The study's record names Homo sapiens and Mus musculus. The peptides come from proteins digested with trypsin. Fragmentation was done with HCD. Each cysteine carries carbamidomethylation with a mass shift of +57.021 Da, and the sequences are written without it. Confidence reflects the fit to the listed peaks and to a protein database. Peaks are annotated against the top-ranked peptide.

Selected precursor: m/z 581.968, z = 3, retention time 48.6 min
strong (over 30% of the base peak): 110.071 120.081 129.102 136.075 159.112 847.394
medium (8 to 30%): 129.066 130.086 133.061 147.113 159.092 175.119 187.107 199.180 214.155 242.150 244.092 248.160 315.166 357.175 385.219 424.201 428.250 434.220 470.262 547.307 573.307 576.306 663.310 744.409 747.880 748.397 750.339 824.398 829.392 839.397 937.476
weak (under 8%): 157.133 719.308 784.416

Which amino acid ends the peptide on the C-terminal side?
K = lysine.

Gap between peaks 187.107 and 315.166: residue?
The gap comes to 128.059. The residue that fits is glutamine (Q), residue mass 128.059.

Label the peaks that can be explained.
Imm-H 110.071 | y1-18 129.102 | y1-17 130.086 | Imm-Y 136.075 | y1 147.113 | a2 159.112 | b2 187.107 | internal-QL-28 214.155 | internal-QL 242.150 | internal-DQ 244.092 | b3 315.166 | internal-LDQ 357.175 | y3 385.219 | y7(2+) 424.201 | b4 428.250 | internal-QLLD 470.262 | y5 663.310 | y6 750.339 | b7 784.416 | y7 847.394

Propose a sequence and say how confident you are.
1. SVQLLDQIPSYDTHK [99%]

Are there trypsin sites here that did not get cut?
No site was missed.